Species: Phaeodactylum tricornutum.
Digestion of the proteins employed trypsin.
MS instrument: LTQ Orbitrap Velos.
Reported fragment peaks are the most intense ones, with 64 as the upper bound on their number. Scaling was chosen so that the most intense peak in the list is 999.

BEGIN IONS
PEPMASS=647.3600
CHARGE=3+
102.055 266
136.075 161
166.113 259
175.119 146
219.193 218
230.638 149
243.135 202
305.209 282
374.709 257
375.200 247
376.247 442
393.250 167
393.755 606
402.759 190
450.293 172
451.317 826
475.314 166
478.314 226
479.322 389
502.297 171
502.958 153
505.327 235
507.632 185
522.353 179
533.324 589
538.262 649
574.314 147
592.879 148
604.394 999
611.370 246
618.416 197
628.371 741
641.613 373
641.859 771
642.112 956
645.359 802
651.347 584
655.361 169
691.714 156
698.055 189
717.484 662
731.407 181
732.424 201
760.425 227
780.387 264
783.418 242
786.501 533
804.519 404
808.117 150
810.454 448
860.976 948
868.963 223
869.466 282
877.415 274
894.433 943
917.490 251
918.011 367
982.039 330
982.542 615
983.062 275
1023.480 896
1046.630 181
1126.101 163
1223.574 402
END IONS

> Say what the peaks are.
175.119  y1
375.200  y3
538.262  y4
651.347  y5
780.387  y6
894.433  y7
1023.480  y8
1223.574  y10
505.327  b2
604.394  b3
717.484  b4
804.519  b5
1046.630  b7
877.415  y7-NH3
786.501  b5-H2O
102.055  E immonium
136.075  Y immonium

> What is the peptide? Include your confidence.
{"[iTRAQ8plex]-SLVLSLENELYAER": 0.99}

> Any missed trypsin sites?
There are none.

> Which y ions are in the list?
y1, y3, y4, y5, y6, y7, y8 and y10.